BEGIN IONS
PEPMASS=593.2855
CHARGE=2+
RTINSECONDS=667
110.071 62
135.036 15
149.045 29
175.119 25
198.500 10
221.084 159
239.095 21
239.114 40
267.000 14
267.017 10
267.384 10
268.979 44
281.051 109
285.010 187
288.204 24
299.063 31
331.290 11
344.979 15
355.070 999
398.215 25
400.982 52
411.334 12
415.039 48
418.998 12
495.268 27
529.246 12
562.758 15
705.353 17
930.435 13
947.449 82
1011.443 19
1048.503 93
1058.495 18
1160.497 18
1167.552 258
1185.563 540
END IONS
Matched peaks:
mz,ion
110.071,Imm-H
175.119,y1
239.114,b2
288.204,y2
705.353,y7
930.435,y9-NH3
947.449,y9
1011.443,b10
1048.503,y10
1185.563,parent
Top hit: HTNQSGGSELR
Match confidence: good
Other contenders: none close
Modified residues: none
Precursor error: +2.6 ppm
Organism: Homo sapiens
Measured neutral mass: 1184.556 Da

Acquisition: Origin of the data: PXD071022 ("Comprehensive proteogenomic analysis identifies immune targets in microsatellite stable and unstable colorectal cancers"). organism=Homo sapiens. The sample: material: primary tumor tissue (colon); clinical group: colorectal adenocarcinoma; extract: HLA class I peptides (W6/32 immunoprecipitation). The spectra come from peptides that were not subjected to protease digestion. Run on Orbitrap Ascend.